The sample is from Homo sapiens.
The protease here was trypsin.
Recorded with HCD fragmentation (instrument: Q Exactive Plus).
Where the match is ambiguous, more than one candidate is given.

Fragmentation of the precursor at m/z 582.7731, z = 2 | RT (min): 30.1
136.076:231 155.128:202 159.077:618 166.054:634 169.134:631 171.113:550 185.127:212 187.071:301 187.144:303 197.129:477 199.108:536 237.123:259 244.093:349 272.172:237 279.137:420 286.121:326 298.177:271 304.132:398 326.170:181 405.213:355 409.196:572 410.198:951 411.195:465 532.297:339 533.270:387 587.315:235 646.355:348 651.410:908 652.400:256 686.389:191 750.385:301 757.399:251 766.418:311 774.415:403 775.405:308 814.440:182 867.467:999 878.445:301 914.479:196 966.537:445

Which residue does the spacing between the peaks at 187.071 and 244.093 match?
Difference 57.022, in line with glycine (G) (residue mass 57.021).

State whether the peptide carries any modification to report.
Yes. Modification list: oxidation on M4 and a heavy SILAC label on R10.

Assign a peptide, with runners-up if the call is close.
DAGM[Oxidation]QLQGYR[Label:13C(6)15N(4)], probability 0.99

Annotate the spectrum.
136.076 immonium Y, 159.077 a2, 185.127 y1, 187.071 b2, 244.093 b3, 405.213 y3, 533.270 y4, 646.355 y5, 774.415 y6